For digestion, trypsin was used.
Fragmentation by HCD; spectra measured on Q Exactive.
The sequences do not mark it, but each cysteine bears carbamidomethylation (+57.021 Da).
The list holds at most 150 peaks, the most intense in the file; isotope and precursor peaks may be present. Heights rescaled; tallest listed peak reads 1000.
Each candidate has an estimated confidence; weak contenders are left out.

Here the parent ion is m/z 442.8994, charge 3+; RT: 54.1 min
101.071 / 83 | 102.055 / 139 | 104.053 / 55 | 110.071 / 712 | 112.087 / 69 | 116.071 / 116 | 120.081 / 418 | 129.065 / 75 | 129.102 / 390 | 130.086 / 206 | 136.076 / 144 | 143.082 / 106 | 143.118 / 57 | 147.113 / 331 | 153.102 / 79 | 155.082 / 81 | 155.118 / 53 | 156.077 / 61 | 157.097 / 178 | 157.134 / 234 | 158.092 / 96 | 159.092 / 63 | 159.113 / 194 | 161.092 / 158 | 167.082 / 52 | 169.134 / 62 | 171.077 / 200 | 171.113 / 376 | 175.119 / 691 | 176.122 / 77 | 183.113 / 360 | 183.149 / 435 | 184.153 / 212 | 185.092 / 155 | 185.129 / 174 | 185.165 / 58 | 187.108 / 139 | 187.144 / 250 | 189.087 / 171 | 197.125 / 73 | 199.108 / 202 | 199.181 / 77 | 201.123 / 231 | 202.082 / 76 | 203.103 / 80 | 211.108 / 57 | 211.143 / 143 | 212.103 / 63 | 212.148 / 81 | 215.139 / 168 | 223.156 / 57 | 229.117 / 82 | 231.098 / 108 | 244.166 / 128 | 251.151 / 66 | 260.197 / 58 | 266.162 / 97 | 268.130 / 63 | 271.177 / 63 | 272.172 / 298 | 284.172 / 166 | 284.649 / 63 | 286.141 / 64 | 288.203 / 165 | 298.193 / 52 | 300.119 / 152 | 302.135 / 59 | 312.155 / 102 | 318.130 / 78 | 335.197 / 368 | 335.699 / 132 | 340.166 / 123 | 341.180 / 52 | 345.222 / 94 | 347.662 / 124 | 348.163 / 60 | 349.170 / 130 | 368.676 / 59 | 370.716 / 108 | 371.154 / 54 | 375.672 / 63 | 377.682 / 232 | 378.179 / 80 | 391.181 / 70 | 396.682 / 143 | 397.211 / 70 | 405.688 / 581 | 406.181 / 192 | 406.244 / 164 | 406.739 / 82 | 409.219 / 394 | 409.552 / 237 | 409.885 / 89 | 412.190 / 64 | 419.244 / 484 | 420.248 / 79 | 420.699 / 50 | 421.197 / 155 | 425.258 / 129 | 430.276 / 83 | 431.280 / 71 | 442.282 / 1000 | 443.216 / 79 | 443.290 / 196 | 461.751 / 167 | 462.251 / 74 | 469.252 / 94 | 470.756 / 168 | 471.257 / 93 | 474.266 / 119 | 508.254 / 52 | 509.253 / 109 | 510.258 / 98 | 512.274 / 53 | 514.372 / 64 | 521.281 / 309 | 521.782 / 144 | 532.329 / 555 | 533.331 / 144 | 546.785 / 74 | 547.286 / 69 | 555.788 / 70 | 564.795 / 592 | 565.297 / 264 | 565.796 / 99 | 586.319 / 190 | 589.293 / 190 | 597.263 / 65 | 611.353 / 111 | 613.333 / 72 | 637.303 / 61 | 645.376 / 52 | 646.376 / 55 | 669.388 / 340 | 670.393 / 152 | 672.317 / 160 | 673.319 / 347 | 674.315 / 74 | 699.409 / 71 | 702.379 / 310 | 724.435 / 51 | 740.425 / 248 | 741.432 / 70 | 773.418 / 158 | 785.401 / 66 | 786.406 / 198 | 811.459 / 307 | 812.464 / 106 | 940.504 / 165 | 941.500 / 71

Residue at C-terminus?
That is arginine (R).

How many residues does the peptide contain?
The peptide has 12 residues.

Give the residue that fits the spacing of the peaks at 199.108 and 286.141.
The gap amounts to 87.033; the matching residue is serine (S) at residue mass 87.032.

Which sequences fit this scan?
  TPSTEAAHIMLR - high, 99%

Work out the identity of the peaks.
- 102.055: Imm-E
- 104.053: Imm-M
- 110.071: Imm-H
- 112.087: Imm-R-NH3
- 158.092: y1-NH3+
- 171.113: a2+
- 175.119: y1+
- 176.122: y1+ iso1
- 199.108: b2+
- 268.130: b3-H2O+
- 271.177: y2-NH3+
- 286.141: b3+
- 288.203: y2+
- 300.119: internal-STE-H2O
- 302.135: internal-TEA
- 318.130: internal-STE
- 335.197: y5++
- 335.699: y5++ iso1
- 370.716: y6++
- 409.219: y11+++
- 409.552: y11+++ iso1
- 409.885: y11+++ iso2
- 419.244: y3+
- 420.248: y3+ iso1
- 461.751: y8-H2O++
- 462.251: y8-H2O++ iso1
- 470.756: y8++
- 471.257: y8++ iso1
- 512.274: y9-H2O++
- 521.281: y9++
- 521.782: y9++ iso1
- 532.329: y4+
- 533.331: y4+ iso1
- 555.788: y10-H2O++
- 564.795: y10++
- 565.297: y10++ iso1
- 565.796: y10++ iso2
- 669.388: y5+
- 670.393: y5+ iso1
- 740.425: y6+
- 741.432: y6+ iso1
- 811.459: y7+
- 812.464: y7+ iso1
- 940.504: y8+
- 941.500: y8+ iso1